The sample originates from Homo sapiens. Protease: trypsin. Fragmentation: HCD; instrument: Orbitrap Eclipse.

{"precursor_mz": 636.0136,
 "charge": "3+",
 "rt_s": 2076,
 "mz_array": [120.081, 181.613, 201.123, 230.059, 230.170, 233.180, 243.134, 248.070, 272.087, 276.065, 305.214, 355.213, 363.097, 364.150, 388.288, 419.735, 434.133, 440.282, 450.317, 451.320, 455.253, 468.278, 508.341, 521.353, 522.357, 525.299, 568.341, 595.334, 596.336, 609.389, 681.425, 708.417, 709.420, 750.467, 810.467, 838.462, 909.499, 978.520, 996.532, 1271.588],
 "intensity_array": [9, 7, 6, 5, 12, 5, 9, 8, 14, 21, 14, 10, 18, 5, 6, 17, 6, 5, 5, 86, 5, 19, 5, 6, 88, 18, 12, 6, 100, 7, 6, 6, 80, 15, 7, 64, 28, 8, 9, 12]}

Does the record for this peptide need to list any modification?
Yes, a TMTpro tag on the N-terminus, carbamidomethylation on C8 and a TMTpro tag on K12.

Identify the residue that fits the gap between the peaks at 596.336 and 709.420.
The spacing comes out at 113.084. That corresponds to leucine or isoleucine (L/I), residue mass 113.084.

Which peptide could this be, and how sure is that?
[TMTpro]-YGALEASC[Carbamidomethyl]DLAK[TMTpro] (secure)

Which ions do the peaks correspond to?
internal-SC[Carbamidomethyl]-H2O 230.06; internal-LE 243.13; internal-SC[Carbamidomethyl] 248.07; internal-C[Carbamidomethyl]D 276.07; cleaved tag 305.21; internal-SC[Carbamidomethyl]D 363.10; internal-ASC[Carbamidomethyl]D 434.13; a1 440.28; y1 451.32; b1 468.28; y2 522.36; b2 525.30; a3 568.34; b3 596.34; a4 681.43; b4 709.42; y4 750.47; a5 810.47; b5 838.46; b6 909.50; b7-H2O 978.52; b7 996.53; b9 1271.59

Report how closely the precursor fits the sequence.
Computed m/z 636.0127, giving +1.4 ppm error.

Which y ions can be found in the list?
y1, y2 and y4.